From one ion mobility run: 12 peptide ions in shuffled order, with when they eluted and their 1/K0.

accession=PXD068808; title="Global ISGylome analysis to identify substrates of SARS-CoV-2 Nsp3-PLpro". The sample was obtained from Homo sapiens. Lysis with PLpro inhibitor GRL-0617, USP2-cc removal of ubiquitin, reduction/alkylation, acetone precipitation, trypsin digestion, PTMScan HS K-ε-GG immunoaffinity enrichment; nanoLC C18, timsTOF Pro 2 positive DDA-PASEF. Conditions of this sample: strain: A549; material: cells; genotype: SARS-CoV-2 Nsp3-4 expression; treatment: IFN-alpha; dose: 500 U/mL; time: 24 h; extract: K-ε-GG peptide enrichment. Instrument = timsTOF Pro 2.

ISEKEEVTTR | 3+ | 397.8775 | 16.9 min | 0.724
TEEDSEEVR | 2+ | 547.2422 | 15.6 min | 0.820
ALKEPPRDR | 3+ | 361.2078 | 14.6 min | 0.720
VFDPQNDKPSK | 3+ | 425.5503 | 19.5 min | 0.733
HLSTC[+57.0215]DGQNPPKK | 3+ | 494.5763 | 13.8 min | 0.771
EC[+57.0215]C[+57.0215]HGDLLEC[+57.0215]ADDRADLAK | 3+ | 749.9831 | 28.6 min | 0.936
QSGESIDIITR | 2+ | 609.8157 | 30.5 min | 0.880
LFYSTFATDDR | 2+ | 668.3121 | 36.0 min | 0.916
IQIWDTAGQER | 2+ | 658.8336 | 34.4 min | 0.922
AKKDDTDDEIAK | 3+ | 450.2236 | 13.9 min | 0.747
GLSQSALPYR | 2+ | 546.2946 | 28.7 min | 0.831
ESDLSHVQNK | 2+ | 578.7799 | 15.9 min | 0.859